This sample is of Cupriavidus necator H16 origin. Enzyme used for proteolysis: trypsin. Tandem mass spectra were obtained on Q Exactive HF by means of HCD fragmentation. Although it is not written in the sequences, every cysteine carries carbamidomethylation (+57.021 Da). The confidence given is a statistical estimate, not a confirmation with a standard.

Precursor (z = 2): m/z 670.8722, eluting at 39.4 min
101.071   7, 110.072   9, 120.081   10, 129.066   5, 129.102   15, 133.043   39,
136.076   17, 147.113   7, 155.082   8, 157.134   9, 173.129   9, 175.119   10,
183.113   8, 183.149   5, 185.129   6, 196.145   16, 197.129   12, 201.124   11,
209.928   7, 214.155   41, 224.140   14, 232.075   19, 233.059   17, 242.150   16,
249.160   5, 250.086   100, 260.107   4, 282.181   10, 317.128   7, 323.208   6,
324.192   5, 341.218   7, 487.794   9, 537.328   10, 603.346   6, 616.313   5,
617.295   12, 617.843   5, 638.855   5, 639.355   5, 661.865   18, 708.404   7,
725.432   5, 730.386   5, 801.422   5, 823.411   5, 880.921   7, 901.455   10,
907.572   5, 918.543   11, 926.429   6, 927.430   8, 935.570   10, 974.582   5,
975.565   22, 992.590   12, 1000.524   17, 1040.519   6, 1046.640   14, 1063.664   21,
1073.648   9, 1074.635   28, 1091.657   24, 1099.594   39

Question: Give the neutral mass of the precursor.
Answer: 1339.730 Da, where the mass equals 2 times (m/z − 1.00728).

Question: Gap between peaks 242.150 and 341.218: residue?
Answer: Observed 99.068, residue mass 99.068, matched to valine (V).

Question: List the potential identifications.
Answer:
#1 QIVVREPIGVCA - 99%

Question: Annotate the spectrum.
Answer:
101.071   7 a_1+, 110.072   9 ?, 120.081   10 ?, 129.066   5 ?, 129.102   15 ?, 133.043   39 C(cam) immonium,
136.076   17 ?, 147.113   7 ?, 155.082   8 ?, 157.134   9 ?, 173.129   9 ?, 175.119   10 ?,
183.113   8 ?, 183.149   5 ?, 185.129   6 ?, 196.145   16 ?, 197.129   12 ?, 201.124   11 ?,
209.928   7 ?, 214.155   41 a_2+, 224.140   14 b_2-H2O+, 232.075   19 y_2-H2O+, 233.059   17 ?, 242.150   16 b_2+,
249.160   5 ?, 250.086   100 y_2+, 260.107   4 internal VC, 282.181   10 ?, 317.128   7 internal GVC, 323.208   6 b_3-H2O+,
324.192   5 b_3-NH3+, 341.218   7 b_3+, 487.794   9 b_9-H2O++, 537.328   10 b_10-H2O++, 603.346   6 ?, 616.313   5 y_6+,
617.295   12 ?, 617.843   5 ?, 638.855   5 ?, 639.355   5 ?, 661.865   18 parent-H2O++, 708.404   7 b_6-NH3+,
725.432   5 b_6+, 730.386   5 ?, 801.422   5 ?, 823.411   5 ?, 880.921   7 ?, 901.455   10 y_8+,
907.572   5 a_8+, 918.543   11 b_8-NH3+, 926.429   6 ?, 927.430   8 ?, 935.570   10 b_8+, 974.582   5 b_9-H2O+,
975.565   22 b_9-NH3+, 992.590   12 b_9+, 1000.524   17 y_9+, 1040.519   6 ?, 1046.640   14 ?, 1063.664   21 a_10+,
1073.648   9 b_10-H2O+, 1074.635   28 b_10-NH3+, 1091.657   24 b_10+, 1099.594   39 y_10+

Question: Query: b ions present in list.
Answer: b2, b3, b6, b8, b9 and b10.